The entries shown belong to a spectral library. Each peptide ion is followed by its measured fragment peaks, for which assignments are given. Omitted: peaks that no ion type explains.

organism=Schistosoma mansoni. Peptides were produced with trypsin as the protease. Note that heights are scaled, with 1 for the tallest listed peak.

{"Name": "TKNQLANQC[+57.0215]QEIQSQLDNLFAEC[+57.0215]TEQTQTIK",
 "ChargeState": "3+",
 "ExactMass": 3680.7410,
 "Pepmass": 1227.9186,
 "peaks": [[1556.745, 0.048, "b13"], [1455.676, 0.882, "y12"], [1428.694, 0.124, "b12"], [1411.650, 0.101, "b12-NH3"], [1315.603, 0.057, "b11"], [1308.604, 1.000, "y11"], [1291.572, 0.044, "y11-NH3"], [1237.574, 0.500, "y10"], [1108.530, 0.481, "y9"], [948.497, 0.091, "y8"], [847.446, 0.194, "y7"], [718.406, 0.074, "y6"], [656.372, 0.082, "b6"], [590.350, 0.167, "y5"], [585.333, 0.036, "b5"], [557.343, 0.026, "a5"], [489.301, 0.052, "y4"], [427.231, 0.056, "internal NQLA"], [361.244, 0.060, "y3"], [326.182, 0.028, "b3-H2O"], [260.197, 0.032, "y2"]]}
Match probability: 99%

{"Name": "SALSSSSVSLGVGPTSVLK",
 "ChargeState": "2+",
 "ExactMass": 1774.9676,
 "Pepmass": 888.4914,
 "peaks": [[1504.819, 0.106, "y16"], [1417.794, 0.092, "y15"], [1330.763, 0.165, "y14"], [1243.726, 0.253, "y13"], [1156.691, 0.337, "y12"], [1057.625, 1.000, "y11"], [970.594, 0.372, "y10"], [857.509, 0.842, "y9"], [800.487, 0.215, "y8"], [701.419, 0.730, "y7"], [644.398, 0.200, "y6"], [602.280, 0.036, "b7-H2O"], [446.299, 0.063, "y4"], [428.215, 0.082, "b5-H2O"], [359.267, 0.040, "y3"], [359.193, 0.089, "b4"], [343.162, 0.049, "internal GPTS"], [341.182, 0.095, "b4-H2O"], [272.160, 0.143, "b3"], [260.197, 0.071, "y2"], [256.130, 0.037, "internal GPT"], [254.150, 0.035, "b3-H2O"], [238.119, 0.034, "internal GPT-H2O"], [201.124, 0.108, "internal LS"], [199.108, 0.056, "internal PT"], [159.077, 0.139, "b2"], [157.097, 0.036, "internal GV"], [147.113, 0.063, "y1"], [131.082, 0.054, "a2"], [129.102, 0.085, "y1-H2O"]]}
Match probability: 99%

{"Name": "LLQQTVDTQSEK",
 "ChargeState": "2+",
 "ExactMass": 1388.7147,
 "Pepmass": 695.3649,
 "peaks": [[1163.553, 0.063, "y10"], [1146.526, 0.311, "y10-NH3"], [1145.545, 0.059, "y10-H2O"], [1035.497, 0.358, "y9"], [1018.472, 0.441, "y9-NH3"], [1017.492, 0.173, "y9-H2O"], [907.437, 1.000, "y8"], [889.426, 0.102, "y8-H2O"], [806.389, 0.470, "y7"], [707.321, 0.995, "y6"], [689.310, 0.097, "y6-H2O"], [666.377, 0.106, "b6-NH3"], [592.294, 0.592, "y5"], [573.276, 0.112, "y10-H2O^2"], [491.247, 0.086, "y4"], [370.209, 0.048, "internal LQQ"], [363.187, 0.263, "y3"], [355.234, 0.124, "b3"], [276.155, 0.040, "y2"], [258.145, 0.041, "y2-H2O"], [257.125, 0.124, "internal QQ"], [242.150, 0.146, "internal LQ"], [230.114, 0.076, "internal QT"], [227.175, 0.213, "b2"], [212.103, 0.065, "internal QT-H2O"], [199.181, 0.710, "a2"], [147.113, 0.216, "y1"], [130.086, 0.099, "y1-NH3"], [129.102, 0.258, "y1-H2O"], [101.071, 0.586, "immonium Q"]]}
Match probability: 99%

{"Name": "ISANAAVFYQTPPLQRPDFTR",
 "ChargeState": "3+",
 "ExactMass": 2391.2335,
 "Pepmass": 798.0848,
 "peaks": [[2192.107, 0.266, "y19"], [2121.081, 0.142, "y18"], [2007.045, 0.262, "y17"], [1935.999, 0.563, "y16"], [1864.977, 0.582, "y15"], [1765.899, 1.000, "y14"], [1618.831, 0.362, "y13"], [1343.673, 0.093, "b13-NH3"], [1226.668, 0.493, "y10"], [1209.641, 0.601, "y10-NH3"], [1112.583, 0.080, "y9-NH3"], [1111.589, 0.074, "y9-H2O"], [635.316, 0.122, "y5"], [440.209, 0.101, "b5-NH3"], [423.237, 0.338, "y3"], [356.194, 0.108, "internal NAAV"], [344.156, 0.101, "internal SANA"], [292.129, 0.080, "internal YQ"], [273.118, 0.080, "internal SAN"], [257.123, 0.106, "internal ANA"], [242.150, 0.086, "internal LQ"], [230.113, 0.177, "internal QT"], [201.123, 0.147, "b2"], [183.112, 0.132, "b2-H2O"], [175.119, 0.334, "y1"], [173.128, 0.092, "a2"], [171.113, 0.088, "internal AV"]]}
Match probability: 99%

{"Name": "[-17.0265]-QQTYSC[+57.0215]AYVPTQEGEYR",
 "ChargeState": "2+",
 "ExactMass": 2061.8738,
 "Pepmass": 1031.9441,
 "peaks": [[1472.630, 0.036, "y12"], [1312.621, 0.031, "y11"], [1241.572, 0.303, "y10"], [1078.516, 0.221, "y9"], [979.445, 1.000, "y8"], [962.425, 0.095, "y8-NH3"], [591.239, 0.127, "b5"], [573.229, 0.044, "b5-H2O"], [524.243, 0.083, "y4"], [504.209, 0.189, "b4"], [486.199, 0.078, "b4-H2O"], [476.214, 0.063, "a4"], [341.145, 0.253, "b3"], [338.180, 0.087, "y2"], [323.135, 0.083, "b3-H2O"], [319.106, 0.030, "internal SC[+57.0215]A"], [240.098, 0.029, "b2"], [175.119, 0.240, "y1"]]}
Match probability: 99%